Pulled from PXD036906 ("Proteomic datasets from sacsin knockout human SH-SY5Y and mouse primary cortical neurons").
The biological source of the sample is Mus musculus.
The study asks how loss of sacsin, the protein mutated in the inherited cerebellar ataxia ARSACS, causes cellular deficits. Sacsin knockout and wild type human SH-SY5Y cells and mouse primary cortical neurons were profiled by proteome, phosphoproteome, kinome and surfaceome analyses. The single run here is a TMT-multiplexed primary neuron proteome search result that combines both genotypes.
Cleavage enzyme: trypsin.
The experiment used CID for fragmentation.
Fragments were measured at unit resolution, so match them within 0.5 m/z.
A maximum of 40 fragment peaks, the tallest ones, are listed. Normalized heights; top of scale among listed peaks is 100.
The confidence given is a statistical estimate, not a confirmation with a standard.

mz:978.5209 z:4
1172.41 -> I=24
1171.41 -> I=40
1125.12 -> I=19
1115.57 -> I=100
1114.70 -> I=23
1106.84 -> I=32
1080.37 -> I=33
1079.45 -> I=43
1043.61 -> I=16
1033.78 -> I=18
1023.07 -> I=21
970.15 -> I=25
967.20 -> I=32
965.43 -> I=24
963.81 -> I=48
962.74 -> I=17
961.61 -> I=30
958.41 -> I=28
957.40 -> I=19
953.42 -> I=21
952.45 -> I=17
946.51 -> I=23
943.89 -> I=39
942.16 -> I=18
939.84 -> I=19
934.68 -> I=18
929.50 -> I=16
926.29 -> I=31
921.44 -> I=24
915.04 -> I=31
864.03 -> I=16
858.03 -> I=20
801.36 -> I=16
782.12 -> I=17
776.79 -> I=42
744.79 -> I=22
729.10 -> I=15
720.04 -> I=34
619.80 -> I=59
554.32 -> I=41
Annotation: 1115.57: y7, 858.03: y13^2, 965.43: y15^2, 1079.45: y17^2, 1171.41: y19^2, 934.68: b15^2, 1033.78: b17-H2O^2
Top hit: (+229.16)-LDTNTSTYLMSLLANDTLNIVASDHRPFTTK(+229.16), probability 90%
PTMs: a TMT 6/10/11-plex tag on the N-terminus and a TMT 6/10/11-plex tag on K31
Elemental formula: C166[13C]8H282N42[15N]2O55S
Theoretical neutral mass: 3910.0552 Da
Precursor mass error: -0.2 ppm
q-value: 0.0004
From protein: Dihydropyrimidinase-related protein 5 (Dpysl5, Q9EQF6)
Organism: Mus musculus
Observed mass: 3910.054 Da
Order not fixed by the main ion series: L1-L12, L13-A14, T17-L18, N19-D24, H25-K31